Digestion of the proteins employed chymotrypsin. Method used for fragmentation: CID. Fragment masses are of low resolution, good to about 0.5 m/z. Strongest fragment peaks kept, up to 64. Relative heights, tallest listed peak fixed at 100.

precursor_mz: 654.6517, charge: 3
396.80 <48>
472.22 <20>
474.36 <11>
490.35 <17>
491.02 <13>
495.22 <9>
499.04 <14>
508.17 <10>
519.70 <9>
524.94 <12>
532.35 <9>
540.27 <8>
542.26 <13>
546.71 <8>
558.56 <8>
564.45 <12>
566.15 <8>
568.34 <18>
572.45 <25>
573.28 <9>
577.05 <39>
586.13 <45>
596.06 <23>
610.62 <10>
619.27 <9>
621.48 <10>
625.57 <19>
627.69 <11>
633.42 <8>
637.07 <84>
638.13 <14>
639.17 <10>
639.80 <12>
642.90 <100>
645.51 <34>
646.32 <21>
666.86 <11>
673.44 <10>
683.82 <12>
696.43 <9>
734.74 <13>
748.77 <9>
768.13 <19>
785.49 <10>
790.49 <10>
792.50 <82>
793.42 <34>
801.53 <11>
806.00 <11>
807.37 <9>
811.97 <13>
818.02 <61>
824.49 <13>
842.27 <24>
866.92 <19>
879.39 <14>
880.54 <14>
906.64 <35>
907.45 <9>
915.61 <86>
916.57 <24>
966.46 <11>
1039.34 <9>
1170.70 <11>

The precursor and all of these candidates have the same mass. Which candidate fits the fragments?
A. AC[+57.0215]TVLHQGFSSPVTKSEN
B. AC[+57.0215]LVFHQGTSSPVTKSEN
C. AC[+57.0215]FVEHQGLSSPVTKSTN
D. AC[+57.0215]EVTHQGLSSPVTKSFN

The answer is D. Matching the b and y ions to the spectrum gives 7 for A, 6 for B, 2 for C and 17 for D.

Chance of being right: 0.99
Assignments:
| m/z | ion |
|---|---|
| 396.80 | y7++ |
| 495.22 | y4 |
| 499.04 | b9++ |
| 540.27 | y10++ |
| 542.26 | b10++ |
| 586.13 | b11++ |
| 596.06 | y5 |
| 683.82 | b13++ |
| 792.50 | y7 |
| 793.42 | y7 isotope |
| 801.53 | y15++ |
| 879.39 | y8 |
| 906.64 | b17-H2O++ |
| 915.61 | b17++ |
| 966.46 | y9 |